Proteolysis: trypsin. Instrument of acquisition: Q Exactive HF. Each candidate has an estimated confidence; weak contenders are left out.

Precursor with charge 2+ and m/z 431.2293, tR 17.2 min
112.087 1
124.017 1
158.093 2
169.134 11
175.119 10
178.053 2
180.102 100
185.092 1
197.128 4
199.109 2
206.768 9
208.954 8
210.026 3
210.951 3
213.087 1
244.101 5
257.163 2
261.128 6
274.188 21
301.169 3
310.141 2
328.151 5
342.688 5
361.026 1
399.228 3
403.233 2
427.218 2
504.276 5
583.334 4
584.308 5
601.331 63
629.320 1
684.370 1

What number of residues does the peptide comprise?
It contains 7 residues.

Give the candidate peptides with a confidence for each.
LM(ox)PTEVR (prob. 0.99)

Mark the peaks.
112.087: imm(R-NH3)
158.093: y1-NH3
175.119: y1
197.128: b2-CH4SO
199.109: int PT
257.163: y2-NH3
261.128: b2
274.188: y2
301.169: y5 2+
310.141: int PTE-H2O
328.151: int PTE
399.228: precursor-CH4SO 2+
403.233: y3
427.218: int PTEV
504.276: y4
584.308: y5-NH3
601.331: y5
684.370: y6-CH4SO

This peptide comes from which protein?
DNA-directed RNA polymerase subunit Rpo1N (rpoA1, A0A5C0XPL7), residues 181 to 187 (other genes whose proteins hold it: 1).

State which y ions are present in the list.
y1, y2, y3, y4 and y5.